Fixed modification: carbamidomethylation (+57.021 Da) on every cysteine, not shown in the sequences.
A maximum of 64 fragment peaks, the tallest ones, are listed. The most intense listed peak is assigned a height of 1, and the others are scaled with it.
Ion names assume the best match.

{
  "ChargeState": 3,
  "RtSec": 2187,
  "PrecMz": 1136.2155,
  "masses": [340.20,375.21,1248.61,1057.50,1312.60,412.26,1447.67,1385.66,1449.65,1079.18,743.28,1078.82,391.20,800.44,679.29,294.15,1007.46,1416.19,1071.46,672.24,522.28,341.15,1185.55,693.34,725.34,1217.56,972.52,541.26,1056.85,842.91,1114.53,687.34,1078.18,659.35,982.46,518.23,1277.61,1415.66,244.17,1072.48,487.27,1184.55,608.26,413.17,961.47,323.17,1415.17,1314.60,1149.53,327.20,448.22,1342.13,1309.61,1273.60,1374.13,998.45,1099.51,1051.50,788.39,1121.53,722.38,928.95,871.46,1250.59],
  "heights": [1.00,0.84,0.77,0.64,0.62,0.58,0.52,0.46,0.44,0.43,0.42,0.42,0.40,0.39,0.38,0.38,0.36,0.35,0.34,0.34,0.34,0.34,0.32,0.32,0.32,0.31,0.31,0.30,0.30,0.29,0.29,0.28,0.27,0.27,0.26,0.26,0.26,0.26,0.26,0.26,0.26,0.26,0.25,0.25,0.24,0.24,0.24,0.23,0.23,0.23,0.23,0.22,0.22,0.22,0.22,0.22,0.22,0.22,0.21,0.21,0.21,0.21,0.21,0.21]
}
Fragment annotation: 294.15 (y2 +M(ox)K); 672.24 (y5 +CSM); 743.28 (y6 +A); 1071.46 (y9 +NTI); 1184.55 (y10 +L); 1312.60 (y12 +GA); 1449.65 (y13 +H); 725.34 (y13++); 1273.60 (y23++); 1078.18 (y29+++); 659.35 (b6); 788.39 (b7 +E); 972.52 (b9 +AL); 522.28 (b10++ +A); 928.95 (b17++); 448.22 (y4-CH4SO); 608.26 (y5-CH4SO); 679.29 (y6-CH4SO); 1007.46 (y9-CH4SO); 1248.61 (y12-CH4SO); 1385.66 (y13-CH4SO); 340.20 (int. PNK); 487.27 (int. PNKF); 687.34 (int. PNKFEA); 1185.55 (y10 M+1)
ID: TAPNKFEALATHDTMVEVHGALNTIACSMM(ox)K isolated at M+2, leaning; alternatively TAPNKFEALATHDTMVEVHGALNTIACSM(ox)MK isolated at M+2, doubtful
The doubt is over which residue is modified.
Precursor neutral mass: 3405.625 Da (M+2 peak)

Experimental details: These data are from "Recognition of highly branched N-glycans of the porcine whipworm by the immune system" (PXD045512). The origin of the sample is Trichuris suis. Protease for the digest: trypsin. Run on Q Exactive.